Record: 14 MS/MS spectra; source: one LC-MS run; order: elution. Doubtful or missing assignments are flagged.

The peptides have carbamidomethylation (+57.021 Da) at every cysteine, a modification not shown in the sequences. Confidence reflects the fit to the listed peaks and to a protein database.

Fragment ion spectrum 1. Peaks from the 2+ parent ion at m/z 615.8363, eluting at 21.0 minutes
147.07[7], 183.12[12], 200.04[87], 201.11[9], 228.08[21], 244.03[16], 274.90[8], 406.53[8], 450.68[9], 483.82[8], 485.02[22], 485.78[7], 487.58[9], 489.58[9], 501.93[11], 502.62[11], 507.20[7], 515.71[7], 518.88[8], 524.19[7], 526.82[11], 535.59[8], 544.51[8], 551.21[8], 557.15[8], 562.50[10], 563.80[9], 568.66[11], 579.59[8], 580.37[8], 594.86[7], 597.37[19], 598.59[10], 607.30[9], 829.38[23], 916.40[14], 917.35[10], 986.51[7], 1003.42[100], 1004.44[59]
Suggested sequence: NISSTNEPIKK
Reliability: 70%
Observed mass: 1229.658 Da
Ions assigned: y1 at 147.07, a2 at 200.04, b2 at 228.08, y7 at 829.38, y8 at 916.40, y8 isotope at 917.35, y9-NH3 at 986.51, y9 at 1003.42, y9 isotope at 1004.44

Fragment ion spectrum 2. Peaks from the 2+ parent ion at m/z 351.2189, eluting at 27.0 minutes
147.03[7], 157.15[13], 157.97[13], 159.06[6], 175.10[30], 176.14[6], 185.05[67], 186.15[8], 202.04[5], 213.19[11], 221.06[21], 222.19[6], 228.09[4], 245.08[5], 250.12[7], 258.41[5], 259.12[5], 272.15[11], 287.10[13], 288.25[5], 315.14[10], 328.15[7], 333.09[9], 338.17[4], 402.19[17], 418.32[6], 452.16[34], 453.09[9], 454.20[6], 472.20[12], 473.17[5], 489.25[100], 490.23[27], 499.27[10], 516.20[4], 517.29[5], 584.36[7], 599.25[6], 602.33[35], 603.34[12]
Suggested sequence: VLSGGIR
Reliability: 85%
Precursor mass error: +0.1 ppm; Bond coverage: 4 of 6; Observed mass: 700.423 Da
Ions assigned: y1-H2O at 157.15, y1 at 175.10, a2 at 185.05, b2 at 213.19, y5^2 at 245.08, a3 at 272.15, y3-NH3 at 328.15, y4 at 402.19, y5-NH3 at 472.20, y5-NH3 isotope at 473.17, y5 at 489.25, y5 isotope at 490.23, a6 at 499.27, y6-H2O at 584.36, y6 at 602.33, y6 isotope at 603.34

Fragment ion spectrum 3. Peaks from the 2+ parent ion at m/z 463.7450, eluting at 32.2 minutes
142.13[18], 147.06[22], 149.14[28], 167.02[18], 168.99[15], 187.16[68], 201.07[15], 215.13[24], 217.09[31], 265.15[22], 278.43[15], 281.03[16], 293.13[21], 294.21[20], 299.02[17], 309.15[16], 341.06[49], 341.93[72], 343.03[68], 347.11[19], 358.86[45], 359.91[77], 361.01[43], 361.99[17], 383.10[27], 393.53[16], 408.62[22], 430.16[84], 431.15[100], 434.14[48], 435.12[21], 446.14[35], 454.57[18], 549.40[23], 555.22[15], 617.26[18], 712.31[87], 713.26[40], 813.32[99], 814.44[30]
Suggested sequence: ITYDSTVK
Reliability: 95%
Precursor mass error: -0.2 ppm; Bond coverage: 5 of 7; Observed mass: 925.475 Da
Ions assigned: y1 at 147.06, a2 at 187.16, b2 at 215.13, y3 at 347.11, y4 at 434.14, precursor-H2O^2 at 454.57, y6 at 712.31, y6 isotope at 713.26, y7 at 813.32, y7 isotope at 814.44

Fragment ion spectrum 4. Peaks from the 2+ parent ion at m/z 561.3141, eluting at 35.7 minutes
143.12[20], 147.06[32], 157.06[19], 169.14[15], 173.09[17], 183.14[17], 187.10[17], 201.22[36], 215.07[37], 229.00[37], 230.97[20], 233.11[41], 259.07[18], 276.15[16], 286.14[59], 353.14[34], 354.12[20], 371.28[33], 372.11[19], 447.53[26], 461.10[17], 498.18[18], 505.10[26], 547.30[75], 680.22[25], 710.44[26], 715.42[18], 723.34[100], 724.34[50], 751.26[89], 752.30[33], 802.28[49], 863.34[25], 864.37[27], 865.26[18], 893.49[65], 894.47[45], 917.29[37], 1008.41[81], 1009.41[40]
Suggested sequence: IDGIYVEGKK
Reliability: 85%
Precursor mass error: +0.7 ppm; Bond coverage: 6 of 9; Observed mass: 1120.614 Da
Ions assigned: y1 at 147.06, a2 at 201.22, b2 at 229.00, b3 at 286.14, y8^2 at 447.53, y4 at 461.10, y6 at 723.34, y6 isotope at 724.34, y8 at 893.49, y8 isotope at 894.47, y9 at 1008.41, y9 isotope at 1009.41

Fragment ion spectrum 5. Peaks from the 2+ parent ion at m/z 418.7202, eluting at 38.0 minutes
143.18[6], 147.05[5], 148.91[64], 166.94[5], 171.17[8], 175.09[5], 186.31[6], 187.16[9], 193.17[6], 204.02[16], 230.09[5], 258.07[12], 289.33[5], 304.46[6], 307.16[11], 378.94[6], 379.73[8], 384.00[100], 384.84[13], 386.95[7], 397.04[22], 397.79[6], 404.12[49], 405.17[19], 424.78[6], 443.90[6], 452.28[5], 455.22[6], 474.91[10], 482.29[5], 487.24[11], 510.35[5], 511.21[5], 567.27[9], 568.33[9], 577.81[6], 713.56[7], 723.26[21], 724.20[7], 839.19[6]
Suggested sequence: LGVYPCK
Reliability: 95%
Precursor mass error: -0.4 ppm; Bond coverage: 6 of 6; Observed mass: 835.426 Da
Ions assigned: a2 at 143.18, y1 at 147.05, b2 at 171.17, y2 at 307.16, y3 at 404.12, y3 isotope at 405.17, y4 at 567.27, y6 at 723.26, y6 isotope at 724.20

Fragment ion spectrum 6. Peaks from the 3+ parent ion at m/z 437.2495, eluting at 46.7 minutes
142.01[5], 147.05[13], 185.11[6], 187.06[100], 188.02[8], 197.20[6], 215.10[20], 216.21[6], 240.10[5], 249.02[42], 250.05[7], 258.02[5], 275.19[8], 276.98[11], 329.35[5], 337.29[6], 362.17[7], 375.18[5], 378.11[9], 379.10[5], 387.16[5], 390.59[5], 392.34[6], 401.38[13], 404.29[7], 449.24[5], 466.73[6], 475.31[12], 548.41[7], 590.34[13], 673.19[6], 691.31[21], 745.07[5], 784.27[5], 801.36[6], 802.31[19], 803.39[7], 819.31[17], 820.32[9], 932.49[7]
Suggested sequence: TLYLQTDLSKK
Reliability: 99%
Precursor mass error: -1.7 ppm; Bond coverage: 9 of 10; Observed mass: 1308.727 Da
Ions assigned: y1 at 147.05, a2 at 187.06, b2 at 215.10, y2 at 275.19, y6-H2O^2 at 337.29, y3 at 362.17, b3 at 378.11, y7-H2O^2 at 401.38, y8^2 at 466.73, y4 at 475.31, y9^2 at 548.41, y5 at 590.34, y6 at 691.31, y7-H2O at 801.36, y7-NH3 at 802.31, y7-NH3 isotope at 803.39, y7 at 819.31, y7 isotope at 820.32, y8 at 932.49

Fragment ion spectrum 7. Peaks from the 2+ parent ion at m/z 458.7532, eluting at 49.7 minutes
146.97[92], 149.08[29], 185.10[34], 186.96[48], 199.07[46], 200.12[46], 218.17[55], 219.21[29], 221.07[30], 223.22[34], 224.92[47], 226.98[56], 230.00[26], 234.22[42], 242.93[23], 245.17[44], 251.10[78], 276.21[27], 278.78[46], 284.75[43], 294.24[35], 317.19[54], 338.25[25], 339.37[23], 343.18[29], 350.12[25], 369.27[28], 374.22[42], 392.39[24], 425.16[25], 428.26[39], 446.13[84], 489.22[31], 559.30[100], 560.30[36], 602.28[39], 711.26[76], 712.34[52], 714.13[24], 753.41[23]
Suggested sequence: EDIIEVAK
Reliability: 90%
Precursor mass error: +0.6 ppm; Bond coverage: 6 of 7; Observed mass: 915.492 Da
Ions assigned: y1 at 146.97, y2-H2O at 200.12, y2 at 218.17, b2-H2O at 226.98, b2 at 245.17, y3 at 317.19, y4 at 446.13, y5 at 559.30, y5 isotope at 560.30

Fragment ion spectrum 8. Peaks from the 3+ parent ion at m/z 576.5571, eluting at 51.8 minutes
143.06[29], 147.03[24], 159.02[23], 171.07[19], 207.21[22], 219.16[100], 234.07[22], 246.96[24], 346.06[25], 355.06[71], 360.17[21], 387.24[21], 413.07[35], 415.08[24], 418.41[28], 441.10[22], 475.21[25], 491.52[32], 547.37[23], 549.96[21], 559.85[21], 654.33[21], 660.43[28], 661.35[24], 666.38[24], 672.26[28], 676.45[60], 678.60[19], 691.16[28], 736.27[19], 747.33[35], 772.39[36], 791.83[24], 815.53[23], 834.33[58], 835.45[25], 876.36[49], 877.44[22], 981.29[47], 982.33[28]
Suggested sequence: unassigned
Observed mass: 1726.649 Da

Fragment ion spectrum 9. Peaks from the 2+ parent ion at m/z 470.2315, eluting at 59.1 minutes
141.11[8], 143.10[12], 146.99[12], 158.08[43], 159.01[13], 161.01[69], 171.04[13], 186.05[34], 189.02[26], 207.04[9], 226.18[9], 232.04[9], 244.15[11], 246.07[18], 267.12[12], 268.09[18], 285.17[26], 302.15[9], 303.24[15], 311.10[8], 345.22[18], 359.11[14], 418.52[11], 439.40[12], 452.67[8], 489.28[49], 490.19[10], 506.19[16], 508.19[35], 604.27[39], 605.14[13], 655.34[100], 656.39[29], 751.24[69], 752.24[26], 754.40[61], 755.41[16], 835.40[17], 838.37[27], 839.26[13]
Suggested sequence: TSFDWGVK
Reliability: 99%
Precursor mass error: -1.4 ppm; Bond coverage: 7 of 7; Observed mass: 938.448 Da
Ions assigned: y1 at 146.99, imm. W at 159.01, a2 at 161.01, b2-H2O at 171.04, b2 at 189.02, y2 at 246.07, y3-H2O at 285.17, y3 at 303.24, y4 at 489.28, y4 isotope at 490.19, y5 at 604.27, y5 isotope at 605.14, y6 at 751.24, y6 isotope at 752.24, y7 at 838.37, y7 isotope at 839.26

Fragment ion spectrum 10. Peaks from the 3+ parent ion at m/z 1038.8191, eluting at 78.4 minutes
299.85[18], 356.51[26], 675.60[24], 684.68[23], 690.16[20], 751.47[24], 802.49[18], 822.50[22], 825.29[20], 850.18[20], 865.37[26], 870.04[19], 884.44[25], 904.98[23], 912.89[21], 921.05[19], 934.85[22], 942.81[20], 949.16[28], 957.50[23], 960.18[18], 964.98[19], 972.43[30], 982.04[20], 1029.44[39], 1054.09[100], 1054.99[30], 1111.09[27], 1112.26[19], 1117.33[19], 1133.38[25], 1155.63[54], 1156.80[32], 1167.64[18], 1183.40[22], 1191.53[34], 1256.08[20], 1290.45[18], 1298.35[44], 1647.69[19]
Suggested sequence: not identified
Observed mass: 3113.435 Da

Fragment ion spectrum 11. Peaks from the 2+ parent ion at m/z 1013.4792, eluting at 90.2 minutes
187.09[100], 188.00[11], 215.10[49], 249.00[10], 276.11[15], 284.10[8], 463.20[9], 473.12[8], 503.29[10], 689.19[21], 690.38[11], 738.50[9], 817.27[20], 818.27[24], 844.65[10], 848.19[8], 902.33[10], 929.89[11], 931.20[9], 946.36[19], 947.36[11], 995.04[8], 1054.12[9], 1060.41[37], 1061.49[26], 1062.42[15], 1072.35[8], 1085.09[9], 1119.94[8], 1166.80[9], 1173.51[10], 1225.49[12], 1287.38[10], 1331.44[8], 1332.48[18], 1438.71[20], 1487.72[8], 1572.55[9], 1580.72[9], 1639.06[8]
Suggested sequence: no reliable match
Observed mass: 2024.944 Da

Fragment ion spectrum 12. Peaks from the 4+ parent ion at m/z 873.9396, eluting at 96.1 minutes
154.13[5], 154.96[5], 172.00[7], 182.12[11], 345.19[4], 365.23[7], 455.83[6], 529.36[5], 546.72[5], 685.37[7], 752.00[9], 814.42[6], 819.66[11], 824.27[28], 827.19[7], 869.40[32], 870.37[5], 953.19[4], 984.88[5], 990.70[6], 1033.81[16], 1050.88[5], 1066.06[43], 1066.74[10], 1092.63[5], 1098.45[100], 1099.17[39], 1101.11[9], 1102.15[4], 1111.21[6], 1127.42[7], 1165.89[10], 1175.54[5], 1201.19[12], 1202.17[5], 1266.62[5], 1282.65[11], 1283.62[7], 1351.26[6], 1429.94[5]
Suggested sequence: not identified
Observed mass: 3491.729 Da

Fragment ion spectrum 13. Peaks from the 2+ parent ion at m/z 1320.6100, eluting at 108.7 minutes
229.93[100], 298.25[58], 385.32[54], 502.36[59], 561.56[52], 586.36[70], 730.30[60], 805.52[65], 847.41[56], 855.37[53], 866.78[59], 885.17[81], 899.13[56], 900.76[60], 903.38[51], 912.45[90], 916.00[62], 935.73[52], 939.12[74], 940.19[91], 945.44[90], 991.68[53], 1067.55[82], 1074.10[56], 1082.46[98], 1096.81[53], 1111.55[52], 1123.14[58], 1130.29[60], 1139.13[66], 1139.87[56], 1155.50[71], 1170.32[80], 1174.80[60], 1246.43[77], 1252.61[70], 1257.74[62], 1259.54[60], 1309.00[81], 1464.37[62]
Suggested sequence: no reliable match
Observed mass: 2639.205 Da

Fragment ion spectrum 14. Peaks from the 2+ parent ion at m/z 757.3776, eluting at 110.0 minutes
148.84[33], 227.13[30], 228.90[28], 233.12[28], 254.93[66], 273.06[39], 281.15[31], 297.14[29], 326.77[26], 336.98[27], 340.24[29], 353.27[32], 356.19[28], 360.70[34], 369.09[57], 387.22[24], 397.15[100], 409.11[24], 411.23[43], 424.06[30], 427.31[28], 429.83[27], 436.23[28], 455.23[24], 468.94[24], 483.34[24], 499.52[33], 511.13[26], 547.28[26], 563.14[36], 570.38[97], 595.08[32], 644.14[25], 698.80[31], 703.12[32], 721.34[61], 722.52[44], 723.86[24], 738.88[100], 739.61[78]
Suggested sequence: none found
Observed mass: 1512.741 Da

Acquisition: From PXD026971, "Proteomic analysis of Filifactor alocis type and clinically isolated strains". Species: Filifactor alocis. Recorded for this sample: material: cells; medium: fastidious anaerobe agar; time: 3 days; extract: tryptic digest (PreOmics iST). The digestion used trypsin. Acquisition details: instrument Orbitrap Fusion, fragmentation HCD. Fragment tolerance: 0.5 m/z.